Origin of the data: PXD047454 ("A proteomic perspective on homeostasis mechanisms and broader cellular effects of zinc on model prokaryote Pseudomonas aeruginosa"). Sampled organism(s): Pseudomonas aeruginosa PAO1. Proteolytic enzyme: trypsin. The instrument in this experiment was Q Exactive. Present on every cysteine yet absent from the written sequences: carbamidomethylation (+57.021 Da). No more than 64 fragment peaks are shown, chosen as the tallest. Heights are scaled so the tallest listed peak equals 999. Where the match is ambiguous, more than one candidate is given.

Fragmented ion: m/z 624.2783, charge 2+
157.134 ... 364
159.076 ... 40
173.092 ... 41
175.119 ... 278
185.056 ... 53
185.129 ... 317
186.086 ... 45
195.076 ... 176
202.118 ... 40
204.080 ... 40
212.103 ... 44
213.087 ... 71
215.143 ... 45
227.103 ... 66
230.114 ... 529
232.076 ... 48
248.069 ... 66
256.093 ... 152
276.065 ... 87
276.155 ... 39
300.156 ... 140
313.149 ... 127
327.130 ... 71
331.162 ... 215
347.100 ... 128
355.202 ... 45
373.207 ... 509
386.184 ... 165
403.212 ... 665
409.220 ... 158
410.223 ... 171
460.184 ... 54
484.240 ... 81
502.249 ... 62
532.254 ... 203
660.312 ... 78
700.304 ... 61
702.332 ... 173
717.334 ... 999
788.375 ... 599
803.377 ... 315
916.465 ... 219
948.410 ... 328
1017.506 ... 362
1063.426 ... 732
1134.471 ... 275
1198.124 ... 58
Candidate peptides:
1. LADCAGQEPMR (99%)
Modified residues: only the fixed ones
Elemental formula: C49H82N16O18S2
Matched intensity: 60%
Backbone bonds with an ion: 9 of 10
Peak identities: 175.119 is y1 | 403.212 is y3 | 532.254 is y4 | 660.312 is y5 | 717.334 is y6 | 788.375 is y7 | 948.410 is y8 | 1063.426 is y9 | 1134.471 is y10 | 185.129 is b2 | 300.156 is b3 | 460.184 is b4 | 386.184 is y3-NH3 | 700.304 is y6-NH3 | 157.134 is a2 | 186.086 is internal GQ | 204.080 is internal CA-CO | 227.103 is internal EP | 232.076 is internal CA | 248.069 is internal DC-CO | 276.065 is internal DC | 347.100 is internal ADC
Apparently also in the isolation window: TQTLTAEEPEK (2+), giving 230.114 is b2 | 276.155 is y2 | 331.162 is b3 | 373.207 is y3 | 502.249 is y4 | 702.332 is y6 | 803.377 is y7 | 916.465 is y8 | 1017.506 is y9